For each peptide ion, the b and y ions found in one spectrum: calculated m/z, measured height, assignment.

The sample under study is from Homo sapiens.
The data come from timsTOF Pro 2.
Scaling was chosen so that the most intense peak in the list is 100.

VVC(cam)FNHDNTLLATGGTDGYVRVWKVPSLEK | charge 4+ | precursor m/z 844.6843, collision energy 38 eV
493.711	87	b8++
544.235	100	b9++
573.324	43	y5
600.777	90	b10++
780.948	60	y13++
800.488	41	y7
917.497	65	y16++
946.007	74	y17++
986.567	99	y8
996.531	77	y18++
1032.050	69	y19++
1087.463	76	b9
1088.592	37	y20++
1145.134	55	y21++
1200.547	23	b10
1241.736	87	y10
1313.631	44	b11

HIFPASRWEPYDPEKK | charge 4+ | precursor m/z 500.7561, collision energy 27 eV
251.150	61	b2
398.219	37	b3
405.224	57	b7++
438.727	57	y7++
498.264	85	b8++
501.303	70	y4
562.785	77	b9++
596.288	62	y9++
611.312	100	b10++
616.330	43	y5
692.844	85	b11++
750.357	54	b12++
875.433	27	y14++
876.446	35	y7
927.452	35	b15++

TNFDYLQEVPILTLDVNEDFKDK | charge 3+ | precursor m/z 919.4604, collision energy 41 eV
363.166	61	b3
478.193	62	b4
537.303	39	y4
555.259	13	y9++
641.257	37	b5
662.325	100	y11++
718.867	49	y12++
754.341	92	b6
781.373	31	y6
823.935	50	y14++
873.470	79	y15++
882.399	42	b7
895.416	51	y7
937.991	48	y16++
994.484	14	y8
1002.020	73	y17++
1011.442	71	b8
1058.562	39	y18++
1109.511	17	y9
1110.510	42	b9
1140.094	56	y19++
1197.607	34	y20++
1222.595	22	y10
1271.142	43	y21++
1320.647	43	b11
1323.643	41	y11
1549.811	19	y13
1646.864	15	y14
1647.863	38	b14

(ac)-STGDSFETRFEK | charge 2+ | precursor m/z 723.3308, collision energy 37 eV
231.098	89	b2
276.155	80	y2
423.224	64	y3
490.178	76	b5
579.325	68	y4
637.246	56	b6
680.373	35	y5
809.415	76	y6
867.337	32	b8
956.484	100	y7
1023.438	45	b9
1043.516	68	y8
1158.543	67	y9
1170.506	63	b10
1215.564	46	y10
1299.549	50	b11
1316.612	31	y11

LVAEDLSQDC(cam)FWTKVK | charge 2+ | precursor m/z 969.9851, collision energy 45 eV
374.276	63	y3
413.239	74	b4
475.324	43	y4
528.266	100	b5
641.350	67	b6
661.403	72	y5
968.502	30	y7
971.468	99	b9
1083.529	83	y8
1211.588	43	y9
1298.620	59	y10

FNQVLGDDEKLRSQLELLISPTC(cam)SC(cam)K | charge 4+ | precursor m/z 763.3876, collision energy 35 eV
376.657	56	y6++
390.177	30	b3
394.175	49	y3
533.257	100	y9++
554.206	38	y4
602.330	30	b5
630.317	63	b11++
655.254	32	y5
659.351	30	b6
752.307	58	y6
774.378	44	b7
839.339	43	y7
936.976	65	b16++
952.423	43	y8
993.518	55	b17++
1050.060	72	b18++
1106.602	54	b19++

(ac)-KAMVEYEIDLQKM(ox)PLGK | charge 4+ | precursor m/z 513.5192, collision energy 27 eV
472.259	100	b4
561.307	95	y5
644.352	75	y11++
725.884	92	y12++
867.926	63	b14++

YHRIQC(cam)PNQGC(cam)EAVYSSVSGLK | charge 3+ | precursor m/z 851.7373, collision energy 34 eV
301.130	68	b2
420.727	59	y8++
503.319	51	y5
570.301	53	y11++
570.315	44	b4
599.283	64	b9++
627.793	70	b10++
677.383	41	y7
698.373	14	b5
707.809	61	b11++
772.330	55	b12++
799.878	22	y15++
807.849	100	b13++
840.446	40	y8
848.404	88	y16++
857.383	56	b14++
858.404	33	b6
928.419	69	y17++
939.515	18	y9
992.449	52	y18++
1010.552	63	y10
1025.947	65	b17++
1069.500	27	b8
1127.041	60	y20++
1139.594	47	y11
1356.646	39	y13

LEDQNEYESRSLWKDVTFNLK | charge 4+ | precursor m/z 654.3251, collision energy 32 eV
260.197	49	y2
374.240	42	y3
418.729	69	y7++
486.219	32	b4
521.308	73	y4
575.816	62	y9++
600.262	12	b5
622.356	30	y5
632.358	61	y10++
721.424	57	y6
753.925	73	y12++
836.451	35	y7
861.962	100	y14++
943.494	58	y15++
947.434	45	b15++
964.546	52	y8
1065.037	78	y17++
1150.625	39	y9
1264.544	16	b10
1351.576	55	b11

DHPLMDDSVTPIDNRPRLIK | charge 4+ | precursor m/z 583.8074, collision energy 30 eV
253.093	11	b2
350.146	18	b3
448.793	25	y7++
456.182	19	b8++
463.230	15	b4
506.307	19	y8++
556.240	16	b10++
562.849	14	y9++
594.270	13	b5
611.375	100	y10++
626.435	15	y5
661.899	46	y11++
709.297	19	b6
711.433	43	y12++
754.949	15	y13++
812.462	20	y14++
824.324	11	b7
869.976	15	y15++
911.356	29	b8
992.038	12	y17++
1010.425	8	b9
1111.472	3	b10

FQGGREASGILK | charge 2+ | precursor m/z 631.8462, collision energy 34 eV
260.197	38	y2
276.134	18	b2
333.156	7	b3
373.281	14	y3
430.302	3	y4
517.334	15	y5
546.278	11	b5
588.372	7	y6
675.321	15	b6
717.414	9	y7
746.358	18	b7
833.390	12	b8
873.515	9	y8
890.411	28	b9
930.537	6	y9
987.558	37	y10
1003.496	100	b10
1115.617	9	y11
1116.580	27	b11

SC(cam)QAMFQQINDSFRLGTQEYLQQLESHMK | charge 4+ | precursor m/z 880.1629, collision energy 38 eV
376.129	89	b3
436.718	64	y7++
447.166	52	b4
502.244	45	y4
578.206	54	b5
631.287	37	y5
638.821	56	y10++
725.275	62	b6
744.371	32	y6
846.406	100	y14++
853.333	46	b7
872.429	66	y7
1000.488	76	y8
1054.533	57	y17++
1094.476	41	b9
1098.049	46	y18++
1113.572	49	y9
1121.504	46	b19++
1155.563	67	y19++
1208.519	33	b10
1212.584	25	y20++
1269.126	14	y21++
1276.635	37	y10
1323.607	35	b22++
1333.156	59	y22++
1470.719	61	y24++

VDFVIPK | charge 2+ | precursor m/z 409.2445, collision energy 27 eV
244.166	71	y2
357.250	52	y3
362.171	100	b3
461.239	46	b4
603.386	28	y5
718.413	79	y6

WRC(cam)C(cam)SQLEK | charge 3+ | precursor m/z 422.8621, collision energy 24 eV
252.113	58	b3++
276.155	66	y2
389.239	89	y3
540.750	100	y8++
604.330	65	y5
878.340	69	b6